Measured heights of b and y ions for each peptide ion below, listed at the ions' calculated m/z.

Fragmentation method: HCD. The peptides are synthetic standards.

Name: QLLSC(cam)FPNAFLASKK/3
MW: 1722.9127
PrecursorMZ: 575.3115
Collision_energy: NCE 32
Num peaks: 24
147.11 23 y1+
242.15 11 b2+
273.68 2 y5++
275.21 6 y2+
347.22 2 y6++
355.23 6 b3+
362.24 11 y3+
382.74 2 y7++
433.28 27 y4+
488.28 52 y9++
546.36 33 y5+
561.82 32 y10++
602.30 7 b5+
641.83 16 y11++
685.35 33 y12++
693.43 35 y6+
741.89 19 y13++
749.37 15 b6+
764.47 21 y7+
789.41 3 b14++
798.43 8 y14++
878.51 21 y8+
975.56 100 y9+
1122.63 13 y10+

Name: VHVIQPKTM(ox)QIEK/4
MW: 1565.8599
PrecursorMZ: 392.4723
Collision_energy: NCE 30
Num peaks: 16
147.11 33 y1+
237.13 88 b2+
259.15 2 y4++
276.16 18 y2+
336.20 100 b3+
389.24 11 y3+
444.25 5 y11+++
447.24 6 y7++
449.29 28 b4+
452.27 5 b8++
495.77 23 y8++
517.30 5 y4+
577.35 5 b5+
664.33 3 y5+
765.38 12 y6+
893.48 2 y7+

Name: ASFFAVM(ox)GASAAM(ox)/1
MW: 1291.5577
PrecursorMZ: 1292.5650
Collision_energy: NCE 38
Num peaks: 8
159.08 19 b2+
166.05 95 y1+
237.09 100 y2+
306.14 48 b3+
308.13 16 y3+
395.16 21 y4+
453.21 81 b4+
524.25 50 b5+

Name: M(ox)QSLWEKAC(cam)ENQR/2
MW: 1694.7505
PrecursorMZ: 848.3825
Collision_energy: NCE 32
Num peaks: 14
175.12 12 y1+
276.10 46 b2+
363.13 26 b3+
417.22 16 y3+
546.26 12 y4+
667.32 16 y10++
706.29 44 y5+
710.84 42 y11++
777.33 76 y6+
905.43 60 y7+
1034.47 85 y8+
1220.55 100 y9+
1333.63 14 y10+
1420.66 47 y11+

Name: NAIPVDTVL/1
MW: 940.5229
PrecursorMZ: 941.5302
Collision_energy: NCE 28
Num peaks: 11
186.09 11 b2+
231.17 2 y2+
299.17 29 b3+
396.22 3 b4+
447.24 2 y4+
495.29 1 b5+
610.32 1 b6+
643.37 100 y6+
711.37 6 b7+
756.45 7 y7+
810.44 6 b8+

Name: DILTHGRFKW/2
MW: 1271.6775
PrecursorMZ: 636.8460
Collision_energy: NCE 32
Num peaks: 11
205.10 44 y1+
229.12 70 b2+
342.20 21 b3+
415.72 47 y6++
466.25 51 y7++
534.80 40 b9++
693.38 81 y5+
830.44 99 y6+
931.49 100 y7+
940.50 14 b8+
1044.57 55 y8+

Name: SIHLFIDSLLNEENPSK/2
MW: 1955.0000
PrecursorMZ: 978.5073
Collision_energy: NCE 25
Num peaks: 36
147.11 3 y1+
201.12 1 b2+
234.14 2 y2+
331.20 46 y3+
338.18 100 b3+
445.24 22 y4+
451.27 86 b4+
574.28 11 y5+
598.33 56 b5+
691.87 2 b12++
703.33 9 y6+
711.42 36 b6+
756.39 1 b13++
809.92 1 y14++
813.41 2 b14++
817.37 33 y7+
826.45 26 b7+
861.94 1 b15++
878.45 91 y15++
905.45 1 b16++
913.48 8 b8+
930.45 26 y8+
934.99 2 y16++
1026.56 12 b9+
1043.54 11 y9+
1130.57 28 y10+
1139.65 17 b10+
1245.60 56 y11+
1253.69 5 b11+
1358.68 48 y12+
1382.73 5 b12+
1505.75 72 y13+
1511.77 8 b13+
1618.83 28 y14+
1625.82 14 b14+
1755.89 2 y15+

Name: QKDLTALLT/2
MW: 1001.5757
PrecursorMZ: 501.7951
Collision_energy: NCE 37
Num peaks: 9
120.07 100 y1+
233.15 67 y2+
257.16 5 b2+
329.18 5 b6++
372.19 11 b3+
485.27 11 b4+
586.32 6 b5+
657.36 57 b6+
770.44 36 b7+

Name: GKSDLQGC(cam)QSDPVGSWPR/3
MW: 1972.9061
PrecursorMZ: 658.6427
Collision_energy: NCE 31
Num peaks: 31
175.12 4 y1+
186.12 8 b2+
272.17 9 y2+
273.16 1 b3+
315.17 1 b6++
343.68 1 b7++
388.18 5 b4+
399.72 31 y7++
423.69 2 b8++
457.23 1 y8++
458.25 6 y3+
487.72 1 b9++
501.27 7 b5+
531.24 2 b10++
545.28 8 y4+
588.75 1 b11++
602.30 80 y5+
629.33 13 b6+
637.28 1 b12++
686.35 5 b7+
701.37 24 y6+
798.43 100 y7+
846.38 6 b8+
913.45 11 y8+
974.44 3 b9+
1000.48 11 y9+
1061.47 1 b10+
1128.54 3 y10+
1176.49 18 b11+
1288.57 1 y11+
1345.60 1 y12+